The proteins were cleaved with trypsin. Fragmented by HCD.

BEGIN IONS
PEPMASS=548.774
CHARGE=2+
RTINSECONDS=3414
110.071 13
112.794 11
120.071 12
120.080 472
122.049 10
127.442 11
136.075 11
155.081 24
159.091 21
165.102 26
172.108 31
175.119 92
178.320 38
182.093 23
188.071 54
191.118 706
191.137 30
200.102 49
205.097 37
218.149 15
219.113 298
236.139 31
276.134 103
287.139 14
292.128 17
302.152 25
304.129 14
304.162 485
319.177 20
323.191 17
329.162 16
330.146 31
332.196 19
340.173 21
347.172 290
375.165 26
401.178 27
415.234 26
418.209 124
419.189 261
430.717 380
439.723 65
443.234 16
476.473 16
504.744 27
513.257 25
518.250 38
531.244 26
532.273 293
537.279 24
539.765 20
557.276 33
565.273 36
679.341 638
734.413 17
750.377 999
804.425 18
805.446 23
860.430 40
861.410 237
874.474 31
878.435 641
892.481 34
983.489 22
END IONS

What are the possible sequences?
AFQAFLDER
P(correct): 0.99

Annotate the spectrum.
120.08 [imm F] | 172.11 [int QA-28] | 175.12 [y1] | 191.12 [a2] | 200.10 [int QA] | 219.11 [b2] | 276.13 [int FQ] | 287.14 [y2-17] | 304.16 [y2] | 319.18 [a3] | 329.16 [b3-18] | 330.15 [b3-17] | 332.20 [int AFL] | 340.17 [y5(2+)] | 347.17 [b3] | 401.18 [b4-17] | 418.21 [b4] | 419.19 [y3] | 430.72 [y7-18(2+)] | 439.72 [y7(2+)] | 504.74 [y8-17(2+)] | 513.26 [y8(2+)] | 532.27 [y4] | 537.28 [a5] | 539.77 [precursor-18(2+)] | 565.27 [b5] | 679.34 [y5] | 750.38 [y6] | 860.43 [y7-18] | 861.41 [y7-17] | 878.44 [y7]